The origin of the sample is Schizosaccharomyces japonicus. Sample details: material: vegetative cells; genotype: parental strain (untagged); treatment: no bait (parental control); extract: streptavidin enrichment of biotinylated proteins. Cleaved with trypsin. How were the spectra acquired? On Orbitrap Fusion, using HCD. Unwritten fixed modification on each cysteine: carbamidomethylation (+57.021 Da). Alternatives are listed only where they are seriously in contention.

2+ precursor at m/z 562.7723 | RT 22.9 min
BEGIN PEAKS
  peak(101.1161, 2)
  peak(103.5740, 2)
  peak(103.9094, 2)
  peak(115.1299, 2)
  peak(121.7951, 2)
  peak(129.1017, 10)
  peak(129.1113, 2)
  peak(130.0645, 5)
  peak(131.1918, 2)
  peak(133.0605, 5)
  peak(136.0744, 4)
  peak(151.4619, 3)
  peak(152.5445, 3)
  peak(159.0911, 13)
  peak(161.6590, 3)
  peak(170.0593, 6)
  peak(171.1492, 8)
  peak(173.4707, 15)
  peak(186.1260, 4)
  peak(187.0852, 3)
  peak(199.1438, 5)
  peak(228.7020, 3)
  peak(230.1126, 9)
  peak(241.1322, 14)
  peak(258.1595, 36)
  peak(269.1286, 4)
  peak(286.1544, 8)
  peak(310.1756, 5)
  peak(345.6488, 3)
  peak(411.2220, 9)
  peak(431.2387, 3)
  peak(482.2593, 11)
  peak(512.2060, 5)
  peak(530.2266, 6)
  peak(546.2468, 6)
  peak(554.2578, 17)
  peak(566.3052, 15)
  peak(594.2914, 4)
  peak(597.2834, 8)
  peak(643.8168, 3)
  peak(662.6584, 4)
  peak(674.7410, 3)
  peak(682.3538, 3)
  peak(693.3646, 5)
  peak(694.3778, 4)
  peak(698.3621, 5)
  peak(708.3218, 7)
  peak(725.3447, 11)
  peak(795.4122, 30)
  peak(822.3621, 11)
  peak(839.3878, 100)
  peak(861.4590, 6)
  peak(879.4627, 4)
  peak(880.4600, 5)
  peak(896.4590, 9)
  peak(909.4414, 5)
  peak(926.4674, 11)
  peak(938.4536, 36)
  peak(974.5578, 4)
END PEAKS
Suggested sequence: WVNQDATYK
How sure: almost certain
Runners-up: none close
Modified residues: none; Elemental formula: C51H73N13O16; Precursor error: +0.2 ppm; Share of listed intensity explained: 53%; Backbone bonds with an ion: 7 of 8; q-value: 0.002; Source protein: Ribosomal protein L15 (rpl15a, B6K5E4); Organism: Schizosaccharomyces japonicus; Precursor neutral mass: 1123.530 Da; Specificity: one end was not made by the enzyme; Order not shown by the fragments: Y8-K9
Interpreted peaks: 839.3878 y7; 938.4536 y8; 258.1595 a2; 554.2578 precursor-NH3^2; 159.0911 imm(W); 822.3621 y7-NH3; 482.2593 y4; 725.3447 y6; 129.1017 y1-H2O; 411.2220 y3; 286.1544 b2; 597.2834 y5; 708.3218 y6-NH3; 310.1756 y2; 136.0744 imm(Y)